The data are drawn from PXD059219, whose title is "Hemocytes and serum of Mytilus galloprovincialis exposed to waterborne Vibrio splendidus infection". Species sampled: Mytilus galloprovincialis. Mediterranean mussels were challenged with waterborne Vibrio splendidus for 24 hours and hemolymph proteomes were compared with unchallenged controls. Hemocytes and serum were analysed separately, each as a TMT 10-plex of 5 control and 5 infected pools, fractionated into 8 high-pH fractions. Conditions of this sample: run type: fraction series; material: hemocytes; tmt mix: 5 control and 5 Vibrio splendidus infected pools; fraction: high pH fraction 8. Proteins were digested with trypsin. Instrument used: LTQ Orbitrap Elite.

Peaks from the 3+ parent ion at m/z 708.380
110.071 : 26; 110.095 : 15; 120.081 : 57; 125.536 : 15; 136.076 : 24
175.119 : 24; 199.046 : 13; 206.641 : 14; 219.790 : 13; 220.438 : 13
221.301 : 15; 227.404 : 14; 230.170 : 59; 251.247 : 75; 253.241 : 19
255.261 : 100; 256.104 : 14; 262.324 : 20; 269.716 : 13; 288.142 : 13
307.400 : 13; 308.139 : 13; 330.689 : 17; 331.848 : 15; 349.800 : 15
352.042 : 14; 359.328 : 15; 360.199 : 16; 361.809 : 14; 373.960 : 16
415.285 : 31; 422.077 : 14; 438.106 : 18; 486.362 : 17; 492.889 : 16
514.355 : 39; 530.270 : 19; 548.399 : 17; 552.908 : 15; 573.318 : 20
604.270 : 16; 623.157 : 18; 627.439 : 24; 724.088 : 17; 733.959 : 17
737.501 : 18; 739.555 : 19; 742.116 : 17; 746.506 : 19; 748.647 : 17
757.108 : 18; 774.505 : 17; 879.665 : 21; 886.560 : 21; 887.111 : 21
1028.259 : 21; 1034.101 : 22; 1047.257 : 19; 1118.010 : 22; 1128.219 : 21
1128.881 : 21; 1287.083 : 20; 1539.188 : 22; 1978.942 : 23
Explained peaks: 120.081 (imm F), 175.119 (y1), 230.170 (cleaved tag), 360.199 (y3), 415.285 (b2), 486.362 (a3), 514.355 (b3), 604.270 (y5), 627.439 (b4), 774.505 (b5)
First choice: GK(tmt)VLFITLDTSDEDNAR (75%)